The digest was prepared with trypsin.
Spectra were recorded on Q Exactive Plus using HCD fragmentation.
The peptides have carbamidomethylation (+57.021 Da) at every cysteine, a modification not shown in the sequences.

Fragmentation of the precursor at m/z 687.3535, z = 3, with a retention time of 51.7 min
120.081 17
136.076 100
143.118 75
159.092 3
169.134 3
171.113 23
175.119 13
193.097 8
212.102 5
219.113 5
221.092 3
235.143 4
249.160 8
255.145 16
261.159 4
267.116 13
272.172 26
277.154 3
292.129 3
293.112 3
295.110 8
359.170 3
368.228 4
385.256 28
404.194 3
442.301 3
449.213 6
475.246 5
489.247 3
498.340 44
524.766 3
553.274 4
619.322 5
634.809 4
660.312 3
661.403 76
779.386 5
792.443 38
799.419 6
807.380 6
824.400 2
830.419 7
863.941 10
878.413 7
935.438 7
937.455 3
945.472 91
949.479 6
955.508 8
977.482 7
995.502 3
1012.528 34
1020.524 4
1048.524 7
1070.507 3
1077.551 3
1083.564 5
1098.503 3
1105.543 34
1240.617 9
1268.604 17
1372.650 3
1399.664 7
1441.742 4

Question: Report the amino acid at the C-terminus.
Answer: Arginine, symbol R.

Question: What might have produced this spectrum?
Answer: AVYERPNFAGYMYILPR
Match probability: 99%

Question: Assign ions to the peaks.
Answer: 175.12 (y1), 272.17 (y2), 385.26 (y3), 498.34 (y4), 661.40 (y5), 792.44 (y6), 955.51 (y7), 1012.53 (y8), 1083.56 (y9), 1441.74 (y12), 799.42 (y13^2), 863.94 (y14^2), 945.47 (y15^2), 171.11 (b2), 619.32 (b5), 830.42 (b7), 977.48 (b8), 489.25 (b8^2), 1048.52 (b9), 524.77 (b9^2), 1105.54 (b10), 553.27 (b10^2), 1268.60 (b11), 634.81 (b11^2), 255.15 (y2-NH3), 368.23 (y3-NH3), 995.50 (y8-NH3), 143.12 (a2), 1020.52 (a9), 1077.55 (a10), 1240.62 (a11), 193.10 (internal GY-CO), 212.10 (internal PN), 219.11 (internal FA), 221.09 (internal GY), 249.16 (internal YI-CO), 267.12 (internal YM-CO), 277.15 (internal YI), 292.13 (internal AGY), 293.11 (internal YE), 295.11 (internal YM), 359.17 (internal PNF), 449.21 (internal YER), 120.08 (F immonium), 136.08 (Y immonium)

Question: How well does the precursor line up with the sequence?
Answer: Taking 687.3523 as the calculated m/z, the error equals +1.8 ppm.

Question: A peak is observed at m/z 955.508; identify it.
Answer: At m/z 955.508: y7, corresponding to the last 7 residues (YMYILPR), charge 1+.

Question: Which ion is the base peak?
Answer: What appears at m/z 136.076 is Y immonium, namely the immonium ion of tyrosine.